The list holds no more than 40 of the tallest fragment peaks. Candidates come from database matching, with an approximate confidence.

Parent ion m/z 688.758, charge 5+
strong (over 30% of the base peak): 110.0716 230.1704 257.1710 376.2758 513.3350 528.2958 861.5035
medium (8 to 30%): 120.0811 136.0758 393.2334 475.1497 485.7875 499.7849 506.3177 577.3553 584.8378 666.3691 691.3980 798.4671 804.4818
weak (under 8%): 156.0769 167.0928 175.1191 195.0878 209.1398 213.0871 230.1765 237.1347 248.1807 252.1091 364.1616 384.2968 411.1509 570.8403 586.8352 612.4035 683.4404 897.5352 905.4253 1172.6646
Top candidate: (tmt)-YIANLGHGLYPDM(ox)DPEHVGAFVDAVHK(tmt) (0.99)
PTMs: a TMT 6/10/11-plex tag on the N-terminus, oxidation on M13 and a TMT 6/10/11-plex tag on K27; Matched intensity: 92%; Protein: Uroporphyrinogen decarboxylase (UROD, P06132); Protein positions: 333-359; Residues the ladder does not order: P11-V18, G19-F21
Peaks accounted for: 110.0716 = imm H, 120.0811 = imm F, 136.0758 = imm Y, 167.0928 = int(GH-CO), 195.0878 = int(GH), 209.1398 = int(HV-CO), 213.0871 = int(PD), 230.1704 = tag ion, 237.1347 = int(HV), 252.1091 = int(GHG), 257.1710 = y(2)++, 364.1616 = int(PEH), 376.2758 = y(1), 393.2334 = b(1), 475.1497 = int(PDM(ox)D), 499.7849 = b(7)++, 506.3177 = b(2), 513.3350 = y(2), 528.2958 = b(8)++, 577.3553 = b(3), 584.8378 = b(9)++, 586.8352 = y(9)++, 612.4035 = y(3), 666.3691 = b(10)++, 683.4404 = y(4), 691.3980 = b(4), 798.4671 = y(5), 804.4818 = b(5), 861.5035 = b(6), 897.5352 = y(6), 1172.6646 = y(9)

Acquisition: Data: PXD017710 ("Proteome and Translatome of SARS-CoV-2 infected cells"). Organism of origin: Homo sapiens. Digestion enzyme: trypsin. For these measurements the instrument was Q Exactive HF and fragmentation was done by HCD.